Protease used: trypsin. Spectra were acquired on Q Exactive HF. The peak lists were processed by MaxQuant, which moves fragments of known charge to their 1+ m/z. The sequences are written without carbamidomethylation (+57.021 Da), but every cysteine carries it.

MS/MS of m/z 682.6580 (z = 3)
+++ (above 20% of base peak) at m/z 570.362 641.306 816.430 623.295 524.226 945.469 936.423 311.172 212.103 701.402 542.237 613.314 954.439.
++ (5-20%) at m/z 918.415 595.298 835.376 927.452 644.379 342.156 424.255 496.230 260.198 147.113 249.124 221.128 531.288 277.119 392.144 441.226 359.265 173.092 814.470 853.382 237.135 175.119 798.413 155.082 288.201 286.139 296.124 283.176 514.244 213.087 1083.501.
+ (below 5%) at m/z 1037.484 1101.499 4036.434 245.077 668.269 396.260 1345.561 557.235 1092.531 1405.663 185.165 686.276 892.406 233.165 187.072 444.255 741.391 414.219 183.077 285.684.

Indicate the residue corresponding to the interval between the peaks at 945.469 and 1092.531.
Between the peaks lies a gap of 147.062, matching phenylalanine (F), for which the residue mass is 147.068.

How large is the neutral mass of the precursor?
First m/z − 1.00728, then × 3: 2044.952 Da.

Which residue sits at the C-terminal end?
Residue: lysine (K).

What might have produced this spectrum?
EAGFHVPDTFEDMPNVLK
Est. probability: 99%

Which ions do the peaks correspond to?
{"570.36": "y5+", "641.31": "b6+", "816.43": "y7+", "623.30": "b6-H2O+", "524.23": "b5-H2O+", "945.47": "y8+", "936.42": "b9-H2O+", "311.17": "PNV internal", "212.10": "PN internal", "701.40": "y6+", "542.24": "b5+", "613.31": "a6+", "954.44": "b9+", "835.38": "b8-H2O+", "927.45": "y8-H2O+", "342.16": "GFH internal", "424.26": "PNVL internal", "260.20": "y2+", "147.11": "y1+", "249.12": "TF internal", "221.13": "TF-CO internal", "277.12": "FE internal", "392.14": "FED internal", "441.23": "GFHV internal", "359.27": "y3+", "173.09": "a2+", "853.38": "b8+", "237.14": "HV internal", "798.41": "y7-H2O+", "514.24": "a5+", "213.09": "PD internal", "1083.50": "b10-H2O+", "1101.50": "b10+", "245.08": "ED internal", "1345.56": "b12+", "1092.53": "y9+", "1405.66": "y12+", "183.08": "b2-H2O+", "285.68": "y5++"}

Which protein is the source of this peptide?
ATP citrate synthase (BJF96_g365, A0A2J8D2Y1), residues 323 to 340.